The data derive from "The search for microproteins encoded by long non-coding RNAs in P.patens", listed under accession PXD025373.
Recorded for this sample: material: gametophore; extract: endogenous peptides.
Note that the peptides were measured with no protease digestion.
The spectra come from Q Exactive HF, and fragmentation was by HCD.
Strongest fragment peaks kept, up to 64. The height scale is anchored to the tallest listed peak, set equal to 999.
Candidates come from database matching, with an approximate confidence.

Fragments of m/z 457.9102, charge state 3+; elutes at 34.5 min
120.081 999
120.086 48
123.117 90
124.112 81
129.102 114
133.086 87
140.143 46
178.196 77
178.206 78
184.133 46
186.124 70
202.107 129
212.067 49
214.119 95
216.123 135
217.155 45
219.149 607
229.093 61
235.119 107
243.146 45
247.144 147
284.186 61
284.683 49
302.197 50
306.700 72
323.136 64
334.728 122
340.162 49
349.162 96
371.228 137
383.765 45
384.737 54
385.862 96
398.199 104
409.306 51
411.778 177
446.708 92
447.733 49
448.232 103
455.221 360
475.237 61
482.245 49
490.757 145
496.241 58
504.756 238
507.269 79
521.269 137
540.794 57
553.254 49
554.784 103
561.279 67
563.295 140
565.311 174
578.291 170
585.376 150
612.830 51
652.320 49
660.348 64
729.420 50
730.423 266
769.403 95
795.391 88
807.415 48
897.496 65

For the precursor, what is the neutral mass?
The value is 1370.709 Da, the product of (m/z − 1.00728) and 3.

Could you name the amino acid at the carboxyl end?
Valine, V.

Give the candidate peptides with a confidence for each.
  FVNNKGFPHNVV (confidence 99%)

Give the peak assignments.
120.081 imm(F)
217.155 y2
219.149 a2
247.144 b2
349.162 PHN internal
448.232 PHNV internal
521.269 b9(2+)
554.784 y10-17(2+)
563.295 y10(2+)
565.311 y5
578.291 b10(2+)
612.830 y11(2+)
660.348 b6
769.403 y7
807.415 b7
897.496 y8